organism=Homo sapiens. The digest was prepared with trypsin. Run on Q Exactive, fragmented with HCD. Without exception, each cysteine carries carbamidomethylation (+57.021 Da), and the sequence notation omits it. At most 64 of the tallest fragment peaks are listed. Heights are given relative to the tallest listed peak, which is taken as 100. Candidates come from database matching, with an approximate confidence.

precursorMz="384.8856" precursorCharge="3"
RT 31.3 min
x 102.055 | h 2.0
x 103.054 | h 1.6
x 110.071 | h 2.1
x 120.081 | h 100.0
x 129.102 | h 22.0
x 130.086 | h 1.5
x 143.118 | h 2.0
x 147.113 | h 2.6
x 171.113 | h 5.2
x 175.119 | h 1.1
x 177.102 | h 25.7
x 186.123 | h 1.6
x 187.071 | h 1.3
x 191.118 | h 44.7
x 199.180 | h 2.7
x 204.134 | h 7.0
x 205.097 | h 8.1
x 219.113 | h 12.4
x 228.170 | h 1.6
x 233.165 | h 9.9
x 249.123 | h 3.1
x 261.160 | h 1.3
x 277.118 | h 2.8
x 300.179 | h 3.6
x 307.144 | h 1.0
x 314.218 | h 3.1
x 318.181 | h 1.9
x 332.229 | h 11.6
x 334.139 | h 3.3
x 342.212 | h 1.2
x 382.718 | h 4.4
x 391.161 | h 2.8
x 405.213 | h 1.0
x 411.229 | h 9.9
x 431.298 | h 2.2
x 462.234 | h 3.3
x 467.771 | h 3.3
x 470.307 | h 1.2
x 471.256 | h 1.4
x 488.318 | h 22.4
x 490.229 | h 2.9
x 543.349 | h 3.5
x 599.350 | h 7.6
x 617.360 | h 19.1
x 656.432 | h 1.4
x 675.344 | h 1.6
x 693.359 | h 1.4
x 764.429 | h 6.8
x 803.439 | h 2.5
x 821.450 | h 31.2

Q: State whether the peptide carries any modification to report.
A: None.

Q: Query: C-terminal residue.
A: K, lysine.

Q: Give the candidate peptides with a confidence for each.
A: AFIGFEGVKGK
ID confidence: 99%

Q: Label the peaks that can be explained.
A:
120.081	Imm-F
191.118	a2
821.450	y8
177.102	internal GF-CO
488.318	y5
129.102	y1-H2O
617.360	y6
219.113	b2
332.229	y3
233.165	internal FI-CO
411.229	y8^2
205.097	internal GF
599.350	y6-H2O
204.134	y2
764.429	y7
171.113	internal IG
382.718	y7^2
300.179	y6-H2O^2
467.771	y9^2
334.139	internal GFE
249.123	internal FE-CO
314.218	y3-H2O
391.161	internal GFEG
277.118	internal FE
147.113	y1
803.439	y8-H2O
431.298	y4
102.055	Imm-E
143.118	internal IG-CO
318.181	internal FIG
186.123	y2-H2O
228.170	internal VK
130.086	y1-NH3
187.071	internal EG
261.160	internal FI
342.212	internal GVKG

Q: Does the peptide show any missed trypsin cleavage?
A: n = 1; after K9.

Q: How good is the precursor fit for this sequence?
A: The theoretical value, m/z 384.8852, yields a relative error of +0.9 ppm.

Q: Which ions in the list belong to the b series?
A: b2.